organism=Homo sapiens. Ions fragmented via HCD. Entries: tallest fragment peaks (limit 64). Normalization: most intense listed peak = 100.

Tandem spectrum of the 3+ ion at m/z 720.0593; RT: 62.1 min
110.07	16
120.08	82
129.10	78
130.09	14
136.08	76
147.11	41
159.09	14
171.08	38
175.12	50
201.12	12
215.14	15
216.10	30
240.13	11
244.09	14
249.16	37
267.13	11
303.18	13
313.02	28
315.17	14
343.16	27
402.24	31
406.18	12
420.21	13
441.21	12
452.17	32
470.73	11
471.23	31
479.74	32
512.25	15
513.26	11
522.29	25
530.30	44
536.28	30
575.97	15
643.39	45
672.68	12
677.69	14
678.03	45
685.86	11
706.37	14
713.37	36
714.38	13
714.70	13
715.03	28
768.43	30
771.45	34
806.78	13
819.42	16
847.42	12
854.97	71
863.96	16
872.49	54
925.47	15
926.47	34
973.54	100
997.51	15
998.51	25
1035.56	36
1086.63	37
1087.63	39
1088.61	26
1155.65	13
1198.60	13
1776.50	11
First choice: (ac)-EGKDPAFTALLTTQLQVQR
Assignment confidence: high
Monoisotopic mass: 2157.1430 Da
Error: +6.1 ppm
Bonds covered: 9 of 18
Order not shown by the fragments: E1-L10
Ion assignments: 973.54 is y8, 120.08 is immonium F, 872.49 is y7, 175.12 is y1, 643.39 is y5, 530.30 is y4, 1087.63 is y9 isotope, 1086.63 is y9, 771.45 is y6, 402.24 is y3, 714.38 is precursor-NH3 3+, 303.18 is y2